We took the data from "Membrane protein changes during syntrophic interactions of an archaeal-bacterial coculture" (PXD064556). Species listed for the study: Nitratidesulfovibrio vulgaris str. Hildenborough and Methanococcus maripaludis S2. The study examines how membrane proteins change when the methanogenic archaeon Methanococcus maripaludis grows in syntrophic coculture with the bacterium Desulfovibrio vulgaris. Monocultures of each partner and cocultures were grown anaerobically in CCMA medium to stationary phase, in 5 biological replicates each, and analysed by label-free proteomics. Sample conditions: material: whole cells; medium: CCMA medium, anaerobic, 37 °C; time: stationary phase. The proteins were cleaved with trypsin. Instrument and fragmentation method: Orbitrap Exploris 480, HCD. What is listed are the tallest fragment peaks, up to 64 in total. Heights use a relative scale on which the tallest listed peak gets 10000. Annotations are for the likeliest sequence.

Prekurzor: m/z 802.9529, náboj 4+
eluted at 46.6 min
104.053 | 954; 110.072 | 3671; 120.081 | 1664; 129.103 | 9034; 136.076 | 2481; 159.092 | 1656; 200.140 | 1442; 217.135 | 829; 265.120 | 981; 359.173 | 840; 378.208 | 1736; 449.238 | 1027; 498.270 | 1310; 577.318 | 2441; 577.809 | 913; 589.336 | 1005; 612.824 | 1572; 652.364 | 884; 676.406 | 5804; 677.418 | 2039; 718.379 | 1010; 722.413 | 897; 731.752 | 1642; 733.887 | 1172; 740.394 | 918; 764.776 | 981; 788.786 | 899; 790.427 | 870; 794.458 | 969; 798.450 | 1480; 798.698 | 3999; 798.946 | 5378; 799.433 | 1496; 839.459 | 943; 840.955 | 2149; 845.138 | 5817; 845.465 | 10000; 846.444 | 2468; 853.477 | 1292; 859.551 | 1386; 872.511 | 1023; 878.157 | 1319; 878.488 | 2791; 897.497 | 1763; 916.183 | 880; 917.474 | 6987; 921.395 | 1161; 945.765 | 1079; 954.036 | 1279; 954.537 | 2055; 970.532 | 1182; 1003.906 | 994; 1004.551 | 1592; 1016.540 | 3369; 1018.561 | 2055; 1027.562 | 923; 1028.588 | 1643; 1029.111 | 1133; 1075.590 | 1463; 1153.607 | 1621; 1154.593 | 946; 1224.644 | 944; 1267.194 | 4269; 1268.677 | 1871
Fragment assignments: 589.336 (y(5)), 718.379 (y(6)), 846.444 (y(7)), 917.474 (y(8)), 1016.540 (y(9)), 1153.607 (y(10)), 1224.644 (y(11)), 612.824 (y(11)^2), 733.887 (y(13)^2), 790.427 (y(14)^2), 840.955 (y(15)^2), 897.497 (y(16)^2), 954.036 (y(17)^2), 1018.561 (y(18)^2), 1267.194 (y(24)^2), 845.138 (y(24)^3), 878.157 (y(25)^3), 1027.562 (y(29)^3), 200.140 (b(2)), 676.406 (b(6)), 1028.588 (b(20)^2), 731.752 (b(21)^3), 764.776 (b(22)^3), 798.450 (parent-H2O^4), 798.698 (parent-NH3^4), 265.120 (int TY), 498.270 (int PGGGTK), 110.072 (H immonium), 136.076 (Y immonium), 798.946 (parent-NH3^4+i), 845.465 (y(24)^3+i), 878.488 (y(25)^3+i), 954.537 (y(17)^2+i)
Likeliest peptide: KATYLVPGGGTKELLTILEAHVAQEIETAR, 99%
Calculated mass: 3207.7503 Da
Bonds covered: 17 of 29
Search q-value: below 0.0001
Taxon: Nitratidesulfovibrio vulgaris
Observed mass: 3207.782 Da